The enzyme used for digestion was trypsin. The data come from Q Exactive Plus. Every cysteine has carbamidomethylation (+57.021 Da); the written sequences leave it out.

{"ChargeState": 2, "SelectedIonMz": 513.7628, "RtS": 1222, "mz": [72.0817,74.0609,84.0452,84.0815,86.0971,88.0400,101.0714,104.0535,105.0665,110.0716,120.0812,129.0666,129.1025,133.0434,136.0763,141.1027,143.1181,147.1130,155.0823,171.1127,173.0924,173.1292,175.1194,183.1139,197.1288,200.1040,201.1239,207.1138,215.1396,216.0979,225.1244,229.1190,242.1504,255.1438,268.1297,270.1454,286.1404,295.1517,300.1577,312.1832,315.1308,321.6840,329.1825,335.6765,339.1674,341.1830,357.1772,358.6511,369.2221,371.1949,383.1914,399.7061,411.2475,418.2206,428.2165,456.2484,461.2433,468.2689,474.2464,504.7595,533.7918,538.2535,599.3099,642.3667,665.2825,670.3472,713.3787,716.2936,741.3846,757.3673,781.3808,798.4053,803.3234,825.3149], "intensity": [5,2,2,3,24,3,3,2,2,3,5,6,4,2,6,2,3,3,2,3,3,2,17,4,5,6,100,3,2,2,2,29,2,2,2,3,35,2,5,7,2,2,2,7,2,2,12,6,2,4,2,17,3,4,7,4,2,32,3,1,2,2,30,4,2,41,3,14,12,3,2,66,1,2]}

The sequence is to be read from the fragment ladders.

The precursor is at m/z 513.7628, its charge is 2+, and its neutral mass is 1025.511 Da.

y ladder (C-terminus first), start = water + proton (19.018):
y1 175.1194: +156.1016 = R
y3 411.2475: +236.1281 = a gap that could be H + V
y4 468.2689: +57.0214 = G
y5 599.3099: +131.0410 = M
y6 670.3472: +71.0373 = A
y7 741.3846: +71.0374 = A
y8 798.4053: +57.0207 = G
Last y ion to MH+: 228.11 = a gap that could be D + L/I, or E + V, or M + P

Starting from a proton (1.007), the b series reads from the N-terminus:
b2 229.1190: +228.1117 = a gap that could be D + L/I, or E + V, or M + P
b3 286.1404: +57.0214 = G
b4 357.1772: +71.0368 = A
b5 428.2165: +71.0393 = A

The steps fix (228.1117 Da)GAAMG(236.1281 Da)R, where a mass stands for residues that they leave open.

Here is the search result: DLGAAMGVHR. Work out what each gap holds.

DL accounts for the 228.1117 gap (calc. 228.111).
VH accounts for the 236.1281 gap (calc. 236.127).
Total: 1025.508 Da calculated, 1025.511 Da from the precursor.

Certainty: confident, 99%
Matched peaks: imm(V) = 72.0817, imm(L/I) = 86.0971, a(1) = 88.0400, int(GA-28) = 101.0714, imm(M) = 104.0535, imm(H) = 110.0716, int(GA) = 129.0666, int(LG-28) = 143.1181, int(LG) = 171.1127, y(1) = 175.1194, int(GAA) = 200.1040, a(2) = 201.1239, b(2) = 229.1190, int(LGA) = 242.1504, b(3)-18 = 268.1297, b(3) = 286.1404, y(2)-17 = 295.1517, y(5)^2 = 300.1577, a(4) = 329.1825, y(6)^2 = 335.6765, b(4)-18 = 339.1674, b(4) = 357.1772, y(7)^2 = 371.1949, y(8)^2 = 399.7061, y(3) = 411.2475, b(5) = 428.2165, y(9)^2 = 456.2484, y(4) = 468.2689, parent-18^2 = 504.7595, y(5) = 599.3099, y(6) = 670.3472, y(7) = 741.3846, y(8)-17 = 781.3808, y(8) = 798.4053